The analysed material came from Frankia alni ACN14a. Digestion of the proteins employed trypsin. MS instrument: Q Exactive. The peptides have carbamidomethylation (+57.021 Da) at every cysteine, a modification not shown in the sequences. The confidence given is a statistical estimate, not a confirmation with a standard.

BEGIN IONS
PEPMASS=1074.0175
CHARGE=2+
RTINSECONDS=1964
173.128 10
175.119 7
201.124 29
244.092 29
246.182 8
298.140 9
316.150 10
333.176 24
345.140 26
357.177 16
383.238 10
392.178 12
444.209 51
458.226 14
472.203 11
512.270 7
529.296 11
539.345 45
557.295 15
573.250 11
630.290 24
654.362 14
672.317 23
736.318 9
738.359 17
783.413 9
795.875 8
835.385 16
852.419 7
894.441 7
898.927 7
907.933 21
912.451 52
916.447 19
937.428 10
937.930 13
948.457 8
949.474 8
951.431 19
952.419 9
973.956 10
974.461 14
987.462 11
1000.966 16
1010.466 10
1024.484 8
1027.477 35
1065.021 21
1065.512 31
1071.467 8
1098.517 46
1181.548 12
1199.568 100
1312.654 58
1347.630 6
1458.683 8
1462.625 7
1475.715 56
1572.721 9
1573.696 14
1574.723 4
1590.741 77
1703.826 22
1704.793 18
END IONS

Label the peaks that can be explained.
a2	173.13
b2	201.12
DQ internal	244.09
y2	246.18
b3-H2O	298.14
b3	316.15
TDQ internal	345.14
DQI internal	357.18
y3	383.24
b4	444.21
TDQI internal	458.23
DQID internal	472.20
a5	529.30
y4	539.35
b5	557.30
y5	654.36
b6	672.32
y12++	738.36
y6	783.41
y13++	795.88
b7	835.39
y14++	852.42
y7-H2O	894.44
y15-NH3++	907.93
y7	912.45
y15++	916.45
b8	948.46
b16++	951.43
y16++	973.96
y16++ isotope	974.46
b17++	1000.97
y8-NH3	1010.47
y17++	1024.48
y8	1027.48
parent-H2O++	1065.02
parent-NH3++	1065.51
y9	1098.52
y10-H2O	1181.55
y10	1199.57
y11	1312.65
y12-NH3	1458.68
y12	1475.72
y13-H2O	1572.72
y13	1590.74
y14	1703.83

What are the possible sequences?
VTDQIDYLTADEEDRHVK 0.99

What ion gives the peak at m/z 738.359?
m/z 738.359 is identified as y12++, representing the last 12 residues (YLTADEEDRHVK), charge 2+.

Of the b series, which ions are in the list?
b2, b3, b4, b5, b6, b7, b8, b16 and b17.